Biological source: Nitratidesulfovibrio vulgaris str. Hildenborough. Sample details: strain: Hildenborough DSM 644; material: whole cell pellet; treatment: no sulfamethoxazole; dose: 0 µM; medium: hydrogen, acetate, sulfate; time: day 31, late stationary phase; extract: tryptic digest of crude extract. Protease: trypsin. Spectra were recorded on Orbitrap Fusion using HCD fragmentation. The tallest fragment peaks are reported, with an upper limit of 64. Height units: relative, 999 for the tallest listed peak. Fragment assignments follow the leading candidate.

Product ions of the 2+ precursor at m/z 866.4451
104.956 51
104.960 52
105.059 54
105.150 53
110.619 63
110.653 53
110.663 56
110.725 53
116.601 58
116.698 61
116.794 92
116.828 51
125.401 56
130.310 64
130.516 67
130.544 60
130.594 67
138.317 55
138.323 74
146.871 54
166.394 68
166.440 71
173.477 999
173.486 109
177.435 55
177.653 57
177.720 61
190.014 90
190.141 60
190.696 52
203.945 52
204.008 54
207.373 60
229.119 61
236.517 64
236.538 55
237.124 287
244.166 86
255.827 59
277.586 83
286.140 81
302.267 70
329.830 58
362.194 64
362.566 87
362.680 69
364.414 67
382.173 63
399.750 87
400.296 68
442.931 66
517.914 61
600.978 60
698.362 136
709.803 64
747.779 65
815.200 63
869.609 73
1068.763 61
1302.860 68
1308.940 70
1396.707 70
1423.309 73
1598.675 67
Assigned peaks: {"244.166": "y(2) +PK", "229.119": "b(2) +VE", "286.140": "b(3) +G"}
Peptide call: VEGVIALDGENIYDPK (uncertain)
Precursor neutral mass: 1730.876 Da